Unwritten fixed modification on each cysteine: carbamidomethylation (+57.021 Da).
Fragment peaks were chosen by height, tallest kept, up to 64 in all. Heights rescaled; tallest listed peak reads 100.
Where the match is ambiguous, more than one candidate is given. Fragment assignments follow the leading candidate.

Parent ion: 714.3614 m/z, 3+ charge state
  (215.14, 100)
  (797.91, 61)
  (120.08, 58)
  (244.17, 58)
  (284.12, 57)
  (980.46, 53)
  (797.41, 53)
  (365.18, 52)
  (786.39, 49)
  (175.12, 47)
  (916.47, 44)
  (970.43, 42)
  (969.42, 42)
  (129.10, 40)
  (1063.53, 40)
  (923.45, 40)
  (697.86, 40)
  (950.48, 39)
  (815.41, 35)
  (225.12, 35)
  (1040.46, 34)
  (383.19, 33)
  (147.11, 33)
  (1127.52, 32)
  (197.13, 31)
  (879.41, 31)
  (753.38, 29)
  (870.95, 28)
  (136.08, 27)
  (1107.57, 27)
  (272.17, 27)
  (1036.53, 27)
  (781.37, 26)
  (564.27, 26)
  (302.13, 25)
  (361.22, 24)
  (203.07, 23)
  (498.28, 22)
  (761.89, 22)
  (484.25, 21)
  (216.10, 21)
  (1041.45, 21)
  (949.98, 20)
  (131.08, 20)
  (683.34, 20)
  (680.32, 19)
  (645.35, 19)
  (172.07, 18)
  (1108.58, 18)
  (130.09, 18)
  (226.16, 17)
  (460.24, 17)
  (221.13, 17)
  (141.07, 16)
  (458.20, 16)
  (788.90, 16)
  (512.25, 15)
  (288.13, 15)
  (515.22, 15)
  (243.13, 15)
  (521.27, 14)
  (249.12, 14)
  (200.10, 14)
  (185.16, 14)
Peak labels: 147.11 (y(1)); 244.17 (y(2)); 521.27 (y(4)); 786.39 (y(6)); 923.45 (y(7)); 1036.53 (y(8)); 1107.57 (y(9)); 697.86 (y(12)++); 761.89 (y(13)++); 797.41 (y(14)++); 870.95 (y(15)++); 949.98 (y(17)++); 243.13 (b(2)); 129.10 (y(1)-H2O); 130.09 (y(1)-NH3); 226.16 (y(2)-H2O); 753.38 (y(13)-NH3++); 788.90 (y(14)-NH3++); 225.12 (b(2)-H2O); 383.19 (b(4)-H2O); 215.14 (a(2)); 120.08 (imm(F)); 136.08 (imm(Y)); 797.91 (y(14)++ M+1); 950.48 (y(17)++ M+1)
Assignment: ELGTFAQSSIALHHQYNPK (confidence 99%)
Molecular formula: C96H145N27O29
Precursor mass error: -3.6 ppm
Measured neutral mass: 2140.062 Da
Likely also present: DSVFTSM[Oxidation]FHSVR (2+, m/z 714.83): 175.12 (y(1)); 203.07 (b(2)); 302.13 (b(3)); 361.22 (y(3)); 498.28 (y(4)); 645.35 (y(5)); 879.41 (y(7)); 980.46 (y(8)); 1127.52 (y(9))

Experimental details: Source species: Homo sapiens. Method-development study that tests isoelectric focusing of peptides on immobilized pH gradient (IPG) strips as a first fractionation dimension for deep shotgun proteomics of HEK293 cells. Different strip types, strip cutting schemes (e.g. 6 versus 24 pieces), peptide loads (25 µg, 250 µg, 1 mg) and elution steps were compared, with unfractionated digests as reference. Conditions of this sample: run type: fraction series; strain: HEK293; material: cells; dose: 250 µg peptide; fraction: 06. Protein cleavage by trypsin. Fragmentation was done with HCD.